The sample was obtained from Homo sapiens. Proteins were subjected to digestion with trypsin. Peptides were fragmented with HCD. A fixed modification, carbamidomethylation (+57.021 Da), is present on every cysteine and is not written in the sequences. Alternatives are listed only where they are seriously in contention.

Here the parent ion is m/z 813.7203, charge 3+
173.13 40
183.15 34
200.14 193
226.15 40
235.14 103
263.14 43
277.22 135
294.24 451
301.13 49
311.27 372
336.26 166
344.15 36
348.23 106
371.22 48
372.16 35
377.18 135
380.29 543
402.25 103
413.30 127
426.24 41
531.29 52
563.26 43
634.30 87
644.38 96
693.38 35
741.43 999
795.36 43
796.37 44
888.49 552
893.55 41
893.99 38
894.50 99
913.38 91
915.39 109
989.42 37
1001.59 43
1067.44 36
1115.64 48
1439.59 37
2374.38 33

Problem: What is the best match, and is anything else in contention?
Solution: YVNWACSGEEQNLFPLEINR
Est. probability: 0.99

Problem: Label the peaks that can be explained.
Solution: 235.14 is a2, 263.14 is b2, 301.13 is internal NW, 371.22 is y6^2, 377.18 is b3, 402.25 is y3, 531.29 is y4, 563.26 is b4, 634.30 is b5, 644.38 is y5, 741.43 is y6, 888.49 is y7, 1001.59 is y8, 1067.44 is b9, 1115.64 is y9